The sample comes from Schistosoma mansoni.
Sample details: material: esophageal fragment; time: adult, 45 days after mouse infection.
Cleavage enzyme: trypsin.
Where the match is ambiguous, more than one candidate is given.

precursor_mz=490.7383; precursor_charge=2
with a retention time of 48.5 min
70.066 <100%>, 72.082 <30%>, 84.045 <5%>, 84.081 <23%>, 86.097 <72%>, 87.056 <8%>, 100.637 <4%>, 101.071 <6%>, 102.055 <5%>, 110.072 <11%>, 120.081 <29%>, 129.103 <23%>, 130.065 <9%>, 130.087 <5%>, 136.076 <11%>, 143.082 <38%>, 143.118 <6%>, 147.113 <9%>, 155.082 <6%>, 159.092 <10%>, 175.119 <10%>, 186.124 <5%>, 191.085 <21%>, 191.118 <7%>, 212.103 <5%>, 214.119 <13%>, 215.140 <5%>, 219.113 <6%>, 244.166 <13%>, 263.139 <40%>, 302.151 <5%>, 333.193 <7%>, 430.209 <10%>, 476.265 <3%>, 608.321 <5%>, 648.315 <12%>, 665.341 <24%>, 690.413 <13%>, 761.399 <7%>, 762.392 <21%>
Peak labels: 147.113 = y(1); 333.193 = y(2); 608.321 = y(4); 665.341 = y(5); 762.392 = y(6); 129.103 = y(1)-H2O; 130.087 = y(1)-NH3; 648.315 = y(5)-NH3; 191.085 = a(2); 302.151 = int. PGF; 430.209 = int. PGFQ; 70.066 = Imm-P; 84.045 = Imm-Q-NH3; 84.081 = Imm-K-NH3; 101.071 = Imm-Q; 120.081 = Imm-F; 159.092 = Imm-W
Best match: SMPGFQWK
Confidence in the match: 0.99
Runners-up: none close
Modified residues: none; Precursor mass error: +3.5 ppm; Intensity explained: 49%; Bond coverage: 5 of 7; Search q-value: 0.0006; From protein: LLGL domain-containing protein (A0A5K4F378); Protein positions: 683-690; Protein's organism: Schistosoma mansoni; Neutral mass: 979.462 Da